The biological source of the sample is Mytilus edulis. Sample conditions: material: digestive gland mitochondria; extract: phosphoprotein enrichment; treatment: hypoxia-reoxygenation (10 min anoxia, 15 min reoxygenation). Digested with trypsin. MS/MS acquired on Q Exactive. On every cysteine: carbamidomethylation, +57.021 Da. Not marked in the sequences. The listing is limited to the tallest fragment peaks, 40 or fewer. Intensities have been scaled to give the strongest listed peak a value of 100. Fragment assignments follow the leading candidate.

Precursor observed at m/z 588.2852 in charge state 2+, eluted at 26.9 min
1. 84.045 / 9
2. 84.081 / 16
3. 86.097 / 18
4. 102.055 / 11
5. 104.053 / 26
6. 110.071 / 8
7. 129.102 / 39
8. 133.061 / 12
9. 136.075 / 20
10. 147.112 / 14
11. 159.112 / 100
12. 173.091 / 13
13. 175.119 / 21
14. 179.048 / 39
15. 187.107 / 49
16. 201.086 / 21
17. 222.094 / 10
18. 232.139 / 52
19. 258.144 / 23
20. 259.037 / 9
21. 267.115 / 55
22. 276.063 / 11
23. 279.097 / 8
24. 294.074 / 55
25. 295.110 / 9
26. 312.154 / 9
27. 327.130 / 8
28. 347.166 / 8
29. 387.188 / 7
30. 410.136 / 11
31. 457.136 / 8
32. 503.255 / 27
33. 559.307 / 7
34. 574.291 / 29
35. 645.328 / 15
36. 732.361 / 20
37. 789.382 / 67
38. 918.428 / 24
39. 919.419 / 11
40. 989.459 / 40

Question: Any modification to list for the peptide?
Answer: No, there is none to report.

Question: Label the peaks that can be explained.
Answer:
  175.119 y1
  232.139 y2
  347.166 y3
  503.255 y5
  574.291 y6
  645.328 y7
  732.361 y8
  789.382 y9
  918.428 y10
  989.459 y11
  187.107 b2
  258.144 b3
  387.188 b4
  159.112 a2
  173.091 AE-CO internal
  201.086 AE internal
  84.045 immonium E-H2O
  102.055 immonium E

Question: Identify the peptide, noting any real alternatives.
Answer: SVAEGSAAGVDGR
Posterior probability: 99%

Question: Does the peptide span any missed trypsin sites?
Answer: No missed cleavages.

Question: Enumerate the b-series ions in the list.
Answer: b2, b3 and b4.

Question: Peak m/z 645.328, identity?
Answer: Assignment for m/z 645.328: y7, i.e. the last 7 residues (AAGVDGR), charge 1+.

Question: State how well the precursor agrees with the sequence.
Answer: -1.7 ppm, based on a calculated m/z of 588.2862.